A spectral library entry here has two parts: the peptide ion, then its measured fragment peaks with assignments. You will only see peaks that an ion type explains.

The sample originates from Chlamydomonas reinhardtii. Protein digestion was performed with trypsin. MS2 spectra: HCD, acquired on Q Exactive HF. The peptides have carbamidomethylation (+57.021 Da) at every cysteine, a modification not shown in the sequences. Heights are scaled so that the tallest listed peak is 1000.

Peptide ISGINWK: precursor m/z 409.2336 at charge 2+
129.10 | 1000 y1-18
704.37 | 360 y6
333.19 | 185 y2
173.13 | 175 a2
617.34 | 162 y5
447.23 | 125 y3
372.19 | 92 int SGIN
285.16 | 79 int GIN
201.12 | 70 b2
430.21 | 67 y3-17
258.14 | 50 b3
147.11 | 49 y1
159.09 | 46 imm. W
686.36 | 30 y6-18
687.35 | 26 y6-17
Chance of being right: 99%

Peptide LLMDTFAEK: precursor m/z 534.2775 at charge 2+
199.18 | 1000 a2
841.37 | 449 y7
227.18 | 308 b2
347.19 | 213 y3
710.33 | 198 y6
595.31 | 187 y5
954.46 | 99 y8
258.14 | 91 y2-18
276.16 | 83 y2
147.11 | 82 y1
104.05 | 76 imm. M
435.19 | 72 int DTFA
494.26 | 71 y4
348.12 | 63 int MDT
346.14 | 48 int DTF-18
330.11 | 46 int MDT-18
247.07 | 45 int MD
120.08 | 45 imm. F
364.15 | 44 int DTF
320.16 | 41 int TFA
129.10 | 41 y1-18
249.12 | 37 int TF
130.09 | 34 y1-17
221.13 | 34 int TF-28
219.11 | 25 int FA
823.36 | 20 y7-18
Chance of being right: 99%